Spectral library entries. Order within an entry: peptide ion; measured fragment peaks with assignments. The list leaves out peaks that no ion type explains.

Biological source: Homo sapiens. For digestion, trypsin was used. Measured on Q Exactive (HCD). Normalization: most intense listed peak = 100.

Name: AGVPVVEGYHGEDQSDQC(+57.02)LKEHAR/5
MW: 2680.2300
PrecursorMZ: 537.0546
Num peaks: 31
197.129 59 VP internal
201.123 14 VE-CO internal
228.134 19 b3
229.117 8 VE internal
244.093 8 DQ internal
246.156 13 y2
296.196 12 VPV internal
320.680 9 y5^2+
383.215 37 y3
457.238 32 y7^2+
512.259 81 y4
521.267 26 y8^2+
578.781 26 y9^2+
603.937 25 y15^3+
622.297 34 y10^2+
640.353 39 y5
677.299 20 y17^3+
677.633 33 y17^3+ M+1
677.810 17 y11-NH3^2+
678.312 22 y11-NH3^2+ M+1
686.326 9 y11^2+
720.312 25 y18^3+
743.838 11 y12^2+
744.341 12 y12^2+ M+1
753.330 54 y19^3+
753.669 100 y19^3+ M+1
786.357 16 y20^3+
786.693 28 y20^3+ M+1
836.872 41 y14^2+
905.400 23 y15^2+
913.472 17 y7
How sure: 99%

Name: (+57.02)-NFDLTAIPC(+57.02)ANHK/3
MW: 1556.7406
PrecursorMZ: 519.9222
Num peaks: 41
110.072 7 immonium H
120.081 11 immonium F
129.103 6 y1-H2O
144.077 11 a1
147.113 4 y1
172.072 12 b1
173.092 8 TA internal
201.123 10 DL-CO internal
229.118 6 DL internal
230.096 6 PC(+57.02)-CO internal
252.109 4 NH internal
258.091 9 PC(+57.02) internal
266.161 8 y2-H2O
268.166 7 LTA-H2O internal
284.172 10 y2
286.176 4 LTA internal
291.145 29 a2
302.114 5 b2-NH3
312.155 14 DLT-H2O internal
319.140 24 b2
329.127 4 PC(+57.02)A internal
330.166 5 DLT internal
355.161 6 y6-NH3^2+
363.671 43 y6^2+
398.214 6 y3
401.203 6 DLTA internal
417.139 13 b3-NH3
434.167 34 b3
443.170 10 PC(+57.02)AN internal
452.225 4 y4-NH3
547.251 9 b4
580.230 15 PC(+57.02)ANH internal
612.260 7 y5-NH3
629.282 16 y5
630.288 34 b5-H2O
648.298 4 b5
701.325 7 b6-H2O
709.311 16 y6-NH3
726.334 100 y6
839.420 5 y7
910.455 4 y8
How sure: 90%